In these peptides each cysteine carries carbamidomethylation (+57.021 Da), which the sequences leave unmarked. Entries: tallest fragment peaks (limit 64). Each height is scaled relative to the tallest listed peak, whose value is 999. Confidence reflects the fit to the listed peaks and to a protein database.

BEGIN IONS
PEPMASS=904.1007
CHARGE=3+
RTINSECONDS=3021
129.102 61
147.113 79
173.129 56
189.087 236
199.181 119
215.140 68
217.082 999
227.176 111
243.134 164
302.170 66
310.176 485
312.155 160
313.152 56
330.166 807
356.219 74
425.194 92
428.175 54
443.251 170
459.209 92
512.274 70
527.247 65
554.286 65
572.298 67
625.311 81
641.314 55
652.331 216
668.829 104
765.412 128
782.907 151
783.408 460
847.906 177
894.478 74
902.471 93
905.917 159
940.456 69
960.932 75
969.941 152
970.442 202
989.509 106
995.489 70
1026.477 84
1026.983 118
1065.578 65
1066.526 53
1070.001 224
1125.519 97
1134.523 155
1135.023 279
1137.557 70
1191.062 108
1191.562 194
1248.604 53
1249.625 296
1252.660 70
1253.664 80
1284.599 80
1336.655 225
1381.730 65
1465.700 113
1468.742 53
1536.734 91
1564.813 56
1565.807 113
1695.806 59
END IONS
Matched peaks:
147.113 y1 +K
310.176 y2 +Y
652.331 y6
765.412 y7 +L
902.471 y8 +H
989.509 y9 +S
1249.625 y11 +PY
625.311 y11++
1336.655 y12 +S
668.829 y12++
1465.700 y13 +E
1536.734 y14 +A
847.906 y16++ +GT
969.941 y18++ +Q(deam)D
1026.477 y19++ +L
1070.001 y20++ +S
1134.523 y21++ +E
1191.062 y22++ +L
217.082 b2 +SE
330.166 b3 +I
443.251 b4 +L
572.298 b5 +E
129.102 y1-H2O
960.932 y18-H2O++
1125.519 y21-H2O++
312.155 b3-H2O
554.286 b5-H2O
641.314 b6-H2O
1135.023 b22-NH3++
189.087 a2
302.170 a3
199.181 internal IL-CO
215.140 internal EI-CO
227.176 internal IL
243.134 internal EI
356.219 internal EIL
459.209 internal ESLQ(deam)
970.442 y18++ isotope
1026.983 y19++ isotope
1191.562 y22++ isotope
Possible peptides:
- SEILESLQ(deam)DGTAESPYSHLGGIDYK, probability 0.99
Mods: deamidation on Q8
Chemical formula: C118H180N28O45
Precursor mass error: +5.4 ppm
Share of listed intensity explained: 77%
Backbone bonds with an ion: 17 of 24
Source protein: Ras-related protein Rab-40A-like (RAB40AL, P0C0E4)
Measured neutral mass: 2709.280 Da

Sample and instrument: Origin (species): Homo sapiens. Proteolysis was carried out with trypsin. Fragmented by HCD.